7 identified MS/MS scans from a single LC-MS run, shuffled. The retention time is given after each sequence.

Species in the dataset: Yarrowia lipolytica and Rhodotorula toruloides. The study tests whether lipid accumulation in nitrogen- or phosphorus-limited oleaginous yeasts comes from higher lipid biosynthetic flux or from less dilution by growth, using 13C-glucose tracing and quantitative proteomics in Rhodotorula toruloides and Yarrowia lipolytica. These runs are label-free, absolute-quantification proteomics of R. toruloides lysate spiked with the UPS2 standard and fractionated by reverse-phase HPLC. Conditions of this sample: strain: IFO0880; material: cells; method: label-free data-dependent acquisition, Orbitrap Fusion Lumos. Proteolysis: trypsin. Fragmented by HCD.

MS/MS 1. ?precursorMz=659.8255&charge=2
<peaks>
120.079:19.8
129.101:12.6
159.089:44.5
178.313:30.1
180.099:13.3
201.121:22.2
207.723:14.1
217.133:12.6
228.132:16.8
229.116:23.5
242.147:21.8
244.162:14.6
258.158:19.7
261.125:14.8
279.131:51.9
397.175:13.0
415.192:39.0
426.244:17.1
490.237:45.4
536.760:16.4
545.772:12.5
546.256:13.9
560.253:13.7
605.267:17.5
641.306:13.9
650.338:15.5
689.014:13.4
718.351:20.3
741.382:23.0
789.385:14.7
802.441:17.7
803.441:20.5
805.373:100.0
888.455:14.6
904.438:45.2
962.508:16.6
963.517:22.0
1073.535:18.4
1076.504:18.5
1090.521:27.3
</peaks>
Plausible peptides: {"VEWVSIDPAM[+15.9949]R": "high"}
Peak annotations:
805.373	y7+
490.237	y4+
904.438	y8+
159.089	imm. W
415.192	b3+
1090.521	y9+
229.116	b2+
741.382	y7-CH4SO+
201.121	a2+
718.351	y6+
605.267	y5+
426.244	y4-CH4SO+
536.760	y9-H2O++
397.175	b3-H2O+
545.772	y9++
Eluted at 67.3 min

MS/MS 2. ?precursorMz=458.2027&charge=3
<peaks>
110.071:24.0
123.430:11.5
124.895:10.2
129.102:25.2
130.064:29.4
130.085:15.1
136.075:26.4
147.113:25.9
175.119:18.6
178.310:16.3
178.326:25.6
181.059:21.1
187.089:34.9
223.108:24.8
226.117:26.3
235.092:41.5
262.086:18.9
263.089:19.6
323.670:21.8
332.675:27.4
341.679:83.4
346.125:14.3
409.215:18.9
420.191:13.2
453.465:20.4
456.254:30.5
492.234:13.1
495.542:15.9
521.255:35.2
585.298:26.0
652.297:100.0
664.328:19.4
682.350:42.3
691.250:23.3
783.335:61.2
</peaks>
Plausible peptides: {"NM[+15.9949]QWDPETAHK": "high"}
Peak annotations:
341.679	y6++
682.350	y6+
456.254	y4+
332.675	y6-H2O++
585.298	y5+
147.113	y1+
129.102	y1-H2O+
110.071	imm. H
691.250	b5+
262.086	b2+
130.085	y1-NH3+
420.191	y10+++
492.234	y8++
Eluted at 24.3 min

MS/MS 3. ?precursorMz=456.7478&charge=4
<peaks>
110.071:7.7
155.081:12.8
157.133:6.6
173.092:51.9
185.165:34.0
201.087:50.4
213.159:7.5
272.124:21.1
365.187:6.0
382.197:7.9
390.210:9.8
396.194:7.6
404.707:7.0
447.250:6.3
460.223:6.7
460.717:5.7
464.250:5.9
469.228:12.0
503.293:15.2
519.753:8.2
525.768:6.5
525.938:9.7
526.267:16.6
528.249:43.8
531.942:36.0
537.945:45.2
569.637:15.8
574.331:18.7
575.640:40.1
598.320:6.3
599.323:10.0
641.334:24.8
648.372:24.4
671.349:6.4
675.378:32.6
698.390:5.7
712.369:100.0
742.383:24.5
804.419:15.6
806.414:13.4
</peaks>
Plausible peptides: {"VIQTLRGDHETALQSR": "high"}
Peak annotations:
537.945	y14+++
575.640	y15+++
185.165	a2+
675.378	y6+
742.383	y13++
574.331	y5+
804.419	y7+
503.293	y4+
806.414	y14++
390.210	y3+
519.753	y9-H2O++
110.071	imm. H
213.159	b2+
Eluted at 30.0 min

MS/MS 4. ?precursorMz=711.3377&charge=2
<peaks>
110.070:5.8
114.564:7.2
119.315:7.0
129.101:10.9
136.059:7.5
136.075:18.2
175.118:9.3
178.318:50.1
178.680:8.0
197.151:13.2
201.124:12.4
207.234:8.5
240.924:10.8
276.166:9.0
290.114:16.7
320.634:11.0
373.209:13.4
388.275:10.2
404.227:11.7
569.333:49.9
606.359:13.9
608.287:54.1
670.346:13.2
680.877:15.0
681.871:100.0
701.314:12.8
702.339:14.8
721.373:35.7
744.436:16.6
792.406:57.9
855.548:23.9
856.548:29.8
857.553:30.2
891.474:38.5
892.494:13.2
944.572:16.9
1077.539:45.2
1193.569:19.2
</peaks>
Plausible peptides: {"ASGEGEVALGGSMTR": "high"}
Peak annotations:
792.406	y8+
608.287	y6+
1077.539	y11+
891.474	y9+
721.373	y7+
702.339	parent-H2O++
701.314	b8+
175.118	y1+
276.166	y2+
Eluted at 39.4 min

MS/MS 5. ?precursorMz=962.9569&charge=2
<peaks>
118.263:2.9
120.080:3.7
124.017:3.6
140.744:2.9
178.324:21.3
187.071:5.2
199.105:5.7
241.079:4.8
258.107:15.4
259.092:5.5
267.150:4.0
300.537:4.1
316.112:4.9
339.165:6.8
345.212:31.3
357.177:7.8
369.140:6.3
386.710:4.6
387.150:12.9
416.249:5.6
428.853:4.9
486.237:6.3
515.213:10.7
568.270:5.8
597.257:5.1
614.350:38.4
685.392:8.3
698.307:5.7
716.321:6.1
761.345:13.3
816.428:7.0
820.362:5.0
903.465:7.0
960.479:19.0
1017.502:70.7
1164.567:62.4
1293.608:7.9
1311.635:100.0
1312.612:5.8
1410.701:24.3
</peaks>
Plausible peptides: {"AGEEQVFFGGSMAPTAPTK": "high"}
Peak annotations:
1311.635	y13+
1017.502	y11+
1164.567	y12+
614.350	y6+
345.212	y3+
1410.701	y14+
960.479	y10+
258.107	b3+
761.345	b7+
387.150	b4+
515.213	b5+
685.392	y7+
357.177	internal EQV
816.428	y8+
903.465	y9+
339.165	internal EQV-H2O
369.140	b4-H2O+
199.105	internal PT
416.249	y4+
259.092	internal EE
187.071	internal GE
597.257	b6-NH3+
316.112	internal GEE
241.079	internal EE-H2O
120.080	imm. F
Eluted at 63.7 min

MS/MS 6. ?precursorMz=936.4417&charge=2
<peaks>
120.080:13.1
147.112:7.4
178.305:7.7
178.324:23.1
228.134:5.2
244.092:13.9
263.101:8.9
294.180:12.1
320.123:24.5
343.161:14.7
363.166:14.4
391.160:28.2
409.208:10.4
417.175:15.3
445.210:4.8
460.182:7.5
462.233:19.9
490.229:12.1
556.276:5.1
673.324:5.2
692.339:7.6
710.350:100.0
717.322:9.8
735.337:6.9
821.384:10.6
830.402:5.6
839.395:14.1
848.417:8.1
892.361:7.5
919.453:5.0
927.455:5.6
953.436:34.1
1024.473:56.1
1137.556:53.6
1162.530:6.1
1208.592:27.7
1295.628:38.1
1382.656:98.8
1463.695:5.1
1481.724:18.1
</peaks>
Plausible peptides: {"FDGAVSSALANEPGFDFK": "high"}
Peak annotations:
710.350	y6+
1382.656	y13+
1024.473	y9+
1137.556	y10+
1295.628	y12+
953.436	y8+
391.160	b4+
1208.592	y11+
320.123	b3+
462.233	a5+
1481.724	y14+
417.175	internal PGFD
343.161	internal DGAV
363.166	a4+
839.395	y7+
244.092	internal NE
120.080	imm. F
490.229	b5+
294.180	y2+
821.384	y7-H2O+
409.208	y3+
717.322	b8-H2O+
263.101	b2+
848.417	b9+
692.339	y6-H2O+
147.112	y1+
735.337	b8+
1162.530	b12+
830.402	b9-H2O+
228.134	internal GAV
556.276	y4+
919.453	b10+
Eluted at 76.3 min

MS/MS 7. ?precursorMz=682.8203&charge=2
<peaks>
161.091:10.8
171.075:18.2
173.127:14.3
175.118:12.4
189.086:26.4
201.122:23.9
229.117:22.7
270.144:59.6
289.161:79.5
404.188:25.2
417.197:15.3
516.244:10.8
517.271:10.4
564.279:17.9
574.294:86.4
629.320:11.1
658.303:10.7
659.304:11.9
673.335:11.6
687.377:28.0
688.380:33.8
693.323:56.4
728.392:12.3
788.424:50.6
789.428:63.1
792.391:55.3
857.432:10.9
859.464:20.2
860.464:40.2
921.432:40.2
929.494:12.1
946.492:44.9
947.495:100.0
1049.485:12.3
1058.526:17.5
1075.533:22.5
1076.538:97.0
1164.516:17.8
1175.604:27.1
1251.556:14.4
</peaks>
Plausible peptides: {"LSDQEVEEM[+15.9949]IR": "high"}
Peak annotations:
693.323	y5+
792.391	y6+
921.432	y7+
201.122	b2+
564.279	y4+
1164.516	y9+
1251.556	y10+
173.127	a2+
175.118	y1+
728.392	y6-CH4SO+
1049.485	y8+
629.320	y5-CH4SO+
857.432	y7-CH4SO+
516.244	y8-H2O++
Another precursor seems to contribute: STVESATIGIDNR (2+), giving b2+ 189.086, y2+ 289.161, y3+ 404.188, b4+ 417.197, y4+ 517.271, y5+ 574.294, y6+ 687.377, y7+ 788.424, y8+ 859.464, y9+ 946.492, y10+ 1075.533
Eluted at 41.7 min